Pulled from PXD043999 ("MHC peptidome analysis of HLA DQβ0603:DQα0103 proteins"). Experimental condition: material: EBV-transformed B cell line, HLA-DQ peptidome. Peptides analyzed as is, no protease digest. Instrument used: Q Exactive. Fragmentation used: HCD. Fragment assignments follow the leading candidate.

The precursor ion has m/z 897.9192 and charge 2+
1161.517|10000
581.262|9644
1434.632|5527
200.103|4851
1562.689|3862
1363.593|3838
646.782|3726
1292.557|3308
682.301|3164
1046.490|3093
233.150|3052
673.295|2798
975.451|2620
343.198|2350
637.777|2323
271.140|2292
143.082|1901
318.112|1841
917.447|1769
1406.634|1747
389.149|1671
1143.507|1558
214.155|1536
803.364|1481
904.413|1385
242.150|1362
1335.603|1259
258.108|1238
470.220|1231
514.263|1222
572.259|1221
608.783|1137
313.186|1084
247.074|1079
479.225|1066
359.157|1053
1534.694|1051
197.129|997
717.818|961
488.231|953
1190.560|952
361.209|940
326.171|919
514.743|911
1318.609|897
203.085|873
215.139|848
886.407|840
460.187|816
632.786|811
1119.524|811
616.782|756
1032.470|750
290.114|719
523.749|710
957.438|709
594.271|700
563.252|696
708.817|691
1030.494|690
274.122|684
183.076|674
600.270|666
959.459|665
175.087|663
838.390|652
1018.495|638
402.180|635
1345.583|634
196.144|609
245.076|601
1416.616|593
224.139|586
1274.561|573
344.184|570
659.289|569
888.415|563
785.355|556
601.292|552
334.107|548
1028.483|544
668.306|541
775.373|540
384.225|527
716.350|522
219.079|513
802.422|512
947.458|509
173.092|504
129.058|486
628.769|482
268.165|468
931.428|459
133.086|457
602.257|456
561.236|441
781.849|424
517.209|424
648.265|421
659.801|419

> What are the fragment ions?
233.150,y2 +IT
361.209,y3 +Q
245.076,b2 +ED
514.263,b4 +LR
601.292,b5 +S
803.364,b6 +W(ox)
904.413,b7 +T
975.451,b8 +A
488.231,b8++
1046.490,b9 +A
523.749,b9++
1161.517,b10 +D
581.262,b10++
1292.557,b11 +M
646.782,b11++
1363.593,b12 +A
682.301,b12++
1434.632,b13 +A
717.818,b13++
1562.689,b14 +Q
781.849,b14++
838.390,b15++ +I
215.139,y2-H2O
343.198,y3-H2O
344.184,y3-NH3
785.355,b6-H2O
886.407,b7-H2O
957.438,b8-H2O
479.225,b8-H2O++
1028.483,b9-H2O
514.743,b9-H2O++
1143.507,b10-H2O
572.259,b10-H2O++
637.777,b11-H2O++
1345.583,b12-H2O
673.295,b12-H2O++
1416.616,b13-H2O
708.817,b13-H2O++
775.373,a6
947.458,a8
1018.495,a9
1335.603,a12
1406.634,a13
1534.694,a14
143.082,int(AA)
173.092,int(TA)
200.103,int(AQ)
203.085,int(MA)
214.155,int(QI-CO)
219.079,int(DM-CO)
242.150,int(QI)
247.074,int(DM)
258.108,int(AAD)
271.140,int(AAQ)
274.122,int(MAA)
290.114,int(SW(ox))
313.186,int(AQI)
318.112,int(ADM)
359.157,int(TAAD)
384.225,int(AAQI)
389.149,int(AADM)
402.180,int(MAAQ)

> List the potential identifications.
EDLRSW(ox)TAADMAAQIT - near certain, 99%

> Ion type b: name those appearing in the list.
b2, b4, b5, b6, b7, b8, b9, b10, b11, b12, b13, b14 and b15.

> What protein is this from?
HLA class I histocompatibility antigen, A alpha chain (HLA-A, P04439), residues 152 to 167; number of other genes with the same peptide: 1.

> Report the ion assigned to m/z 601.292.
Identity of m/z 601.292: b5 - the first 5 residues (EDLRS), charge 1+.

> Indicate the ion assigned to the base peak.
The m/z 1161.517 peak is b10, meaning the first 10 residues (EDLRSWTAAD), charge 1+.